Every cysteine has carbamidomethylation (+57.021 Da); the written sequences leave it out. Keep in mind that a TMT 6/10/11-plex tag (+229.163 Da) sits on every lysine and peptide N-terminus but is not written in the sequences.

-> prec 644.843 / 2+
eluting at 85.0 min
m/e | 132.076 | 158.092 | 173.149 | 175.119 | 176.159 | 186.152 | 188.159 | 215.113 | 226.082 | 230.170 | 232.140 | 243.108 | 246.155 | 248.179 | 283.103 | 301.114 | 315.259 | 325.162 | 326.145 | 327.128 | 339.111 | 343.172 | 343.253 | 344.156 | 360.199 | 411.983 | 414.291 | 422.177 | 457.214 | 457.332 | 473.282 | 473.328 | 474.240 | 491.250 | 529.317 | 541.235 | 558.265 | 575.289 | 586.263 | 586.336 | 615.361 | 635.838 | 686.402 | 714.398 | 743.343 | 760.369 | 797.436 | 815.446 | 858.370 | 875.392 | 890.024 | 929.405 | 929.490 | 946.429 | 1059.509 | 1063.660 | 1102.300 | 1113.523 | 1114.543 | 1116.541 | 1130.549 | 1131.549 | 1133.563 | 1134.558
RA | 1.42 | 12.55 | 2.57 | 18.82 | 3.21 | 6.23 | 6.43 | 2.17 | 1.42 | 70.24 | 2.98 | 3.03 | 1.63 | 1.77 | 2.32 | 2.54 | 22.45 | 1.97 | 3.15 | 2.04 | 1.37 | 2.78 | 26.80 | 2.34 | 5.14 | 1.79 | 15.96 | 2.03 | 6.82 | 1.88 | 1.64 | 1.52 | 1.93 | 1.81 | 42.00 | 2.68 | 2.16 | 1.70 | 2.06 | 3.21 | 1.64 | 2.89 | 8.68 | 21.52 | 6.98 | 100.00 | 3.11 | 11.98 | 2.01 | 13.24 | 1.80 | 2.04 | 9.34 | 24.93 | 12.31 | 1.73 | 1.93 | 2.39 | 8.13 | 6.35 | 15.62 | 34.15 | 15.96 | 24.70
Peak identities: 158.092 y1-NH3, 175.119 y1, 215.113 y2-NH3, 230.170 cleaved tag, 232.140 y2, 243.108 internal NQ, 301.114 internal ADGG, 315.259 a1, 326.145 internal TNQ-H2O, 343.172 y3-NH3, 343.253 b1, 344.156 internal TNQ, 360.199 y3, 414.291 b2, 457.214 y4-NH3, 474.240 y4, 529.317 b3, 558.265 y5-NH3, 575.289 y5, 586.336 b4, 635.838 parent-H2O++, 686.402 a6, 714.398 b6, 743.343 y8-NH3, 760.369 y8, 797.436 b7-H2O, 815.446 b7, 858.370 y9-NH3, 875.392 y9, 929.405 y10-NH3, 929.490 b8, 946.429 y10
Call: LADGGATNQGR
ID confidence: very high, 99%
Modifications: only the fixed ones
Theoretical neutral mass: 1287.6734 Da
Matched intensity: 72%
Cleavages seen: 9 of 10
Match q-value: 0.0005
Protein: Galectin-3-binding protein (LGALS3BP, Q08380)
Location: 26-36
Taxon: Homo sapiens

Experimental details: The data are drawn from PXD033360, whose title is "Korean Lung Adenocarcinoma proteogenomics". The sample originates from Homo sapiens. Recorded for this sample: material: lung tissue; clinical group: never-smoker lung adenocarcinoma without EGFR or ALK alteration; extract: tryptic peptides, high-pH reversed-phase fraction, global proteome; fraction: 7. Protein cleavage by trypsin. Instrument: Q Exactive (fragmentation by HCD).